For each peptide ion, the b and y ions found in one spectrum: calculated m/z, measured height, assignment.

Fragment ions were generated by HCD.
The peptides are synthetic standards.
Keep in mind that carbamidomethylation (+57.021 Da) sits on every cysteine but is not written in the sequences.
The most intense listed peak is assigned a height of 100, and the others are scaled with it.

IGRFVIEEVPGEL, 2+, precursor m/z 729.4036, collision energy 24
132.102 , 1 [y1]
261.145 , 2 [y2]
318.166 , 1 [y3]
415.219 , 99 [y4]
472.764 , 4 [b8(2+)]
474.282 , 1 [b4]
514.287 , 3 [y5]
522.298 , 4 [b9(2+)]
570.824 , 2 [b10(2+)]
573.351 , 2 [b5]
599.335 , 1 [b11(2+)]
643.330 , 1 [y6]
663.856 , 6 [b12(2+)]
686.435 , 4 [b6]
772.372 , 1 [y7]
815.477 , 2 [b7]
885.456 , 1 [y8]
944.520 , 12 [b8]
1043.588 , 100 [b9]
1197.663 , 2 [b11]
1326.705 , 1 [b12]
1344.716 , 1 [y12]

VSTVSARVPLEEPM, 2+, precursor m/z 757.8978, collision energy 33
150.058 , 9 [y1]
187.108 , 2 [b2]
247.111 , 100 [y2]
288.155 , 1 [b3]
351.201 , 1 [b7(2+)]
376.154 , 2 [y3]
387.224 , 1 [b4]
400.735 , 1 [b8(2+)]
449.261 , 1 [b9(2+)]
474.256 , 1 [b5]
505.196 , 1 [y4]
545.293 , 1 [b6]
570.325 , 1 [b11(2+)]
634.846 , 1 [b12(2+)]
701.394 , 9 [b7]
715.333 , 3 [y6]
800.462 , 8 [b8]
814.401 , 1 [y7]
897.515 , 1 [b9]
970.503 , 2 [y8]
1010.599 , 4 [b10]
1041.540 , 3 [y9]
1128.572 , 9 [y10]
1139.642 , 15 [b11]
1227.640 , 2 [y11]
1268.684 , 35 [b12]
1328.688 , 2 [y12]
1415.720 , 1 [y13]

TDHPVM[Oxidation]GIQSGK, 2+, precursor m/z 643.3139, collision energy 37
147.113 , 22 [y1]
204.134 , 31 [y2]
291.166 , 49 [y3]
354.141 , 100 [b3]
377.663 , 1 [b7(2+)]
418.221 , 2 [y8(2+)]
419.225 , 29 [y4]
451.194 , 5 [b4]
466.747 , 14 [y9(2+)]
535.277 , 9 [y10(2+)]
550.262 , 12 [b5]
589.330 , 29 [y6]
592.790 , 3 [y11(2+)]
736.366 , 19 [y7]
754.319 , 13 [b7]
835.434 , 10 [y8]
867.403 , 10 [b8]
932.487 , 52 [y9]
995.461 , 3 [b9]

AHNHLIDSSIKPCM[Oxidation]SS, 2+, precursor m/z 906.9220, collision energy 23
573.289 , 26 [b5]
597.201 , 100 [y5]
686.373 , 29 [b6]
725.296 , 24 [y6]
801.400 , 27 [b7]
802.874 , 45 [y14(2+)]
925.412 , 17 [y8]
1012.444 , 45 [y9]
1088.548 , 22 [b10]
1127.471 , 26 [y10]
1216.643 , 74 [b11]
1240.555 , 28 [y11]
1353.639 , 18 [y12]

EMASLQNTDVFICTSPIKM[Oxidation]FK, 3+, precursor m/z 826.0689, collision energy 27
147.113 , 14 [y1]
261.090 , 35 [b2]
332.127 , 13 [b3]
419.159 , 9 [b4]
433.744 , 5 [y7(2+)]
441.217 , 5 [y3]
532.244 , 7 [b5]
564.283 , 8 [y9(2+)]
620.825 , 9 [y10(2+)]
660.302 , 8 [b6]
694.359 , 12 [y11(2+)]
743.893 , 11 [y12(2+)]
779.448 , 10 [y6]
801.407 , 18 [y13(2+)]
851.931 , 23 [y14(2+)]
866.480 , 10 [y7]
908.952 , 100 [y15(2+)]
967.528 , 11 [y8]
972.982 , 81 [y16(2+)]
1029.524 , 36 [y17(2+)]
1073.040 , 86 [y18(2+)]
1108.558 , 46 [y19(2+)]
1127.559 , 34 [y9]
1240.643 , 10 [y10]
1387.711 , 18 [y11]
1486.780 , 4 [y12]

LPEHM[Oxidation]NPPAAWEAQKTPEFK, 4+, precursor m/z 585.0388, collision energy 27
147.113 , 6 [y1]
211.144 , 5 [b2]
294.181 , 30 [y2]
312.644 , 3 [b5(2+)]
369.666 , 35 [b6(2+)]
375.213 , 1 [y6(2+)]
418.192 , 16 [b7(2+)]
439.243 , 1 [y7(2+)]
466.718 , 3 [b8(2+)]
474.761 , 8 [y8(2+)]
477.246 , 4 [b4]
501.593 , 7 [y13(3+)]
520.277 , 12 [y4]
533.944 , 88 [y14(3+)]
537.755 , 5 [b10(2+)]
539.282 , 5 [y9(2+)]
620.970 , 2 [y16(3+)]
621.324 , 14 [y5]
624.281 , 3 [b5]
630.795 , 3 [b11(2+)]
632.322 , 10 [y10(2+)]
666.656 , 8 [y17(3+)]
667.841 , 15 [y11(2+)]
695.316 , 6 [b12(2+)]
703.359 , 34 [y12(2+)]
709.670 , 8 [y18(3+)]
731.014 , 2 [b19(3+)]
738.324 , 51 [b6]
742.021 , 93 [y19(3+)]
749.419 , 7 [y6]
751.886 , 100 [y13(2+)]
800.412 , 40 [y14(2+)]
857.433 , 3 [y15(2+)]
877.478 , 3 [y7]
930.951 , 2 [y16(2+)]
948.515 , 5 [y8]
1077.557 , 2 [y9]
1263.637 , 2 [y10]

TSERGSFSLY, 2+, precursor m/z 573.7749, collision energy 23
182.081 , 66 [y1]
189.087 , 2 [b2]
295.165 , 21 [y2]
382.197 , 4 [y3]
383.180 , 1 [b7(2+)]
426.696 , 12 [b8(2+)]
474.231 , 34 [b4]
483.238 , 22 [b9(2+)]
529.266 , 1 [y4]
618.284 , 4 [b6]
765.353 , 17 [b7]
829.420 , 1 [y7]
852.385 , 62 [b8]
958.463 , 4 [y8]
965.469 , 100 [b9]
1045.495 , 1 [y9]

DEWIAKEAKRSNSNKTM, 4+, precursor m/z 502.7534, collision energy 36
150.058 , 53 [y1]
245.077 , 65 [b2]
251.106 , 49 [y2]
379.201 , 6 [y3]
379.533 , 15 [y10(3+)]
409.888 , 2 [b10(3+)]
422.547 , 2 [y11(3+)]
431.156 , 19 [b3]
465.245 , 27 [y12(3+)]
469.230 , 5 [y8(2+)]
488.924 , 62 [y13(3+)]
526.619 , 80 [y14(3+)]
533.277 , 23 [y9(2+)]
536.277 , 3 [b9(2+)]
568.796 , 21 [y10(2+)]
586.636 , 3 [b15(3+)]
588.646 , 100 [y15(3+)]
614.328 , 6 [b10(2+)]
620.318 , 8 [b16(3+)]
631.660 , 6 [y16(3+)]
633.317 , 42 [y11(2+)]
697.364 , 28 [y12(2+)]
732.883 , 74 [y13(2+)]
789.425 , 13 [y14(2+)]

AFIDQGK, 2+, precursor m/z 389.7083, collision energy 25
147.113 , 2 [y1]
204.134 , 5 [y2]
219.113 , 22 [b2]
280.656 , 3 [y5(2+)]
332.193 , 12 [y3]
332.197 , 12 [b3]
354.190 , 9 [y6(2+)]
447.220 , 31 [y4]
447.224 , 31 [b4]
560.304 , 100 [y5]
707.372 , 12 [y6]